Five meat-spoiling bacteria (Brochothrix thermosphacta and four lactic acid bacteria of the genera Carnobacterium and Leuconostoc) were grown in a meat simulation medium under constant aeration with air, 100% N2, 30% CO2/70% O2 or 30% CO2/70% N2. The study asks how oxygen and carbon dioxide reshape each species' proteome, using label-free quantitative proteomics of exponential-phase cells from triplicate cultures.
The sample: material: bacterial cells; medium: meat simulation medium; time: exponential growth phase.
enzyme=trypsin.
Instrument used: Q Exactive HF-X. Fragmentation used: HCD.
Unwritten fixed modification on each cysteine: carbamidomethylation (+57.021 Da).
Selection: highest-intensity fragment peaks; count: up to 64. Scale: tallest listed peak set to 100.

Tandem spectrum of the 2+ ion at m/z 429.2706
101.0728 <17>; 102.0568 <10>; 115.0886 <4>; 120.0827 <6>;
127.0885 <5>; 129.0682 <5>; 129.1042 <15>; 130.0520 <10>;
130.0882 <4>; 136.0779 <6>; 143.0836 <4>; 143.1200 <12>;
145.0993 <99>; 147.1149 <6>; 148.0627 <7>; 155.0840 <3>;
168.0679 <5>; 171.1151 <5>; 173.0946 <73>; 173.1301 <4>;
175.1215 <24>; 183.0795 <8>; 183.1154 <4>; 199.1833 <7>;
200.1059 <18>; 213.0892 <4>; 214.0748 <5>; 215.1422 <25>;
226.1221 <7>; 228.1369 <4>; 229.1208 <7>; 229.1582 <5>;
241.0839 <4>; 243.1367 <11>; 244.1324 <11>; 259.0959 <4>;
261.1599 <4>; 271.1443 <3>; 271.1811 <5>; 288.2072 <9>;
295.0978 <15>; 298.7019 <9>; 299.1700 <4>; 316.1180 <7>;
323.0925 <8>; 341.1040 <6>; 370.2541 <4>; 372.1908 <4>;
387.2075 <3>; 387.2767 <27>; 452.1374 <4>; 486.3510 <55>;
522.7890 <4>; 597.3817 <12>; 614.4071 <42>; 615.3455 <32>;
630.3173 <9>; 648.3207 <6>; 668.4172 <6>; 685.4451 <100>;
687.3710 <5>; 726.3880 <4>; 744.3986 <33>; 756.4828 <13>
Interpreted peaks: y(6)+ (685.4451) | a(2)+ (145.0993) | b(2)+ (173.0946) | y(4)+ (486.3510) | y(5)+ (614.4071) | y(3)+ (387.2767) | y(1)+ (175.1215) | int(AQ) (200.1059) | imm Q (101.0728) | y(7)+ (756.4828) | y(5)-NH3+ (597.3817) | b(3)+ (244.1324) | y(2)+ (288.2072) | b(3)-H2O+ (226.1221) | y(6)-NH3+ (668.4172) | y(2)-NH3+ (271.1811) | int(AA-CO) (115.0886) | int(AA) (143.0836) | int(QV) (228.1369) | b(4)+ (372.1908) | y(3)-NH3+ (370.2541) | b(2)-H2O+ (155.0840) | int(AAQ) (271.1443)
Proposed sequence: TAAQVVIR
Estimated confidence: 99%
Modifications: none
Molecular formula: C37H68N12O11
Monoisotopic mass: 856.5131 Da
Bond coverage: 7 of 7
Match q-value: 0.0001